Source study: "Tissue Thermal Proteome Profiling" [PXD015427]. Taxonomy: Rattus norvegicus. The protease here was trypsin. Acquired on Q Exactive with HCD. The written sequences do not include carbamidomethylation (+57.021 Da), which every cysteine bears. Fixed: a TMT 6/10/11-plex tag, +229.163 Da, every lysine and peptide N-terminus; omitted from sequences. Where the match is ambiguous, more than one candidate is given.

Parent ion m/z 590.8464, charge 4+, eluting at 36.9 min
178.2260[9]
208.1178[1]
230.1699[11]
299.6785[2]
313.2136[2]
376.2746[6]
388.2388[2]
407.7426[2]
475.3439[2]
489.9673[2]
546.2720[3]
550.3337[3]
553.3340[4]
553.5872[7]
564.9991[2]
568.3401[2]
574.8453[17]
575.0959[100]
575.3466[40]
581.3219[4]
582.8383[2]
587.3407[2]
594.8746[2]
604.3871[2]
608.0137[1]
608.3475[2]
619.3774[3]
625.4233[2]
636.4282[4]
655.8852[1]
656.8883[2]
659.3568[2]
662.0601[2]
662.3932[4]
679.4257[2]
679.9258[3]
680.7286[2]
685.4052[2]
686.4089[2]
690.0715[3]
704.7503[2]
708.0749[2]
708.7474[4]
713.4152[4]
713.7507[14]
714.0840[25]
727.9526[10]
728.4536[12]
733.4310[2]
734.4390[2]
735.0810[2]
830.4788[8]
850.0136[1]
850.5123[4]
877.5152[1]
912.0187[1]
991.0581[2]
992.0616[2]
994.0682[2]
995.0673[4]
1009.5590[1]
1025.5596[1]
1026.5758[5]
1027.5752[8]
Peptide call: M[Oxidation]ERPFPGIKPEEVK
Confidence in the match: probable
Also possible: nothing close
Monoisotopic mass: 2359.3542 Da | Share of listed intensity explained: 21% | Residues whose order the peaks leave open: E2-R3, P4-F5, G7-K9
What each peak is: 376.2746 is y1; 475.3439 is y2; 604.3871 is y3; 733.4310 is y4; 830.4788 is y5; 679.4257 is y8^2+; 727.9526 is y9^2+; 850.0136 is y11^2+; 662.0601 is y13^3+; 574.8453 is p-64^4+; 230.1699 is intact tag; 662.3932 is y13^3+ iso1; 679.9258 is y8^2+ iso1; 728.4536 is y9^2+ iso1